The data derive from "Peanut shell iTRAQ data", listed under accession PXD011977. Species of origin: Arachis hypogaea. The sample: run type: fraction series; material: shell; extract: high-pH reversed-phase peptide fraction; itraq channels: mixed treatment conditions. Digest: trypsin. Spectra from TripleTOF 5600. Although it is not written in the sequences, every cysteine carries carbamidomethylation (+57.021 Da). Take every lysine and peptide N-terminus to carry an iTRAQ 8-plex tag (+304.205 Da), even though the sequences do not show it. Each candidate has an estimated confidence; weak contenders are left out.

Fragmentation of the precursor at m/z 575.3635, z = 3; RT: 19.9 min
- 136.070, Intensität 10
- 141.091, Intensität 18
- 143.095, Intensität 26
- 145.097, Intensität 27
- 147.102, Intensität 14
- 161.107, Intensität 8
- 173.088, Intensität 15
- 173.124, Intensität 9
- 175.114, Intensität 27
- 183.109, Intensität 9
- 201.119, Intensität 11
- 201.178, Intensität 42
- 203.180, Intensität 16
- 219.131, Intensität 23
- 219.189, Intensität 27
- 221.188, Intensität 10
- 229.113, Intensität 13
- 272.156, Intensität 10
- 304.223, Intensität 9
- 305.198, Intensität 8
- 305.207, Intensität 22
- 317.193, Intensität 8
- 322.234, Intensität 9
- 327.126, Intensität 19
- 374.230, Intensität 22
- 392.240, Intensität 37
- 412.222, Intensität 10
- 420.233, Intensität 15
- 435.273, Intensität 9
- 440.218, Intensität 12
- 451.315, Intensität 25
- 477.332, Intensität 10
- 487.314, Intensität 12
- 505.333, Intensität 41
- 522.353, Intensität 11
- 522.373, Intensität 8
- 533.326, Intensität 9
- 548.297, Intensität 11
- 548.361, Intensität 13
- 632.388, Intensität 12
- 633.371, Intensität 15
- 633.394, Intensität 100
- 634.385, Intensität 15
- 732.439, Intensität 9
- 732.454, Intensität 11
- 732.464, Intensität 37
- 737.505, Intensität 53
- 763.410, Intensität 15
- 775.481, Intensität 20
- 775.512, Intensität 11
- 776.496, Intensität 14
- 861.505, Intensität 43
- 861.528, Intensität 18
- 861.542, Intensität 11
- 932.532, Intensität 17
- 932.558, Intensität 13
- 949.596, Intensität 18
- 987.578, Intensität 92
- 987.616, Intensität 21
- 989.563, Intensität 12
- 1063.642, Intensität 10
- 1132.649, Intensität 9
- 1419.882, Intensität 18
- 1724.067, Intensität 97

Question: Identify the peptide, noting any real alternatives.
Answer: KPDNIIIFR - near certain

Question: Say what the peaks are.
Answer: 1724.067 = parent, 987.578 = y8, 737.505 = b1, 775.481 = y6, 949.596 = b3, 932.558 = b3-NH3, 548.361 = y4, 1063.642 = b4, 435.273 = y3

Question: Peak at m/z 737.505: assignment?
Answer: For m/z 737.505, the assignment is b1: the first residue (K), charge 1+.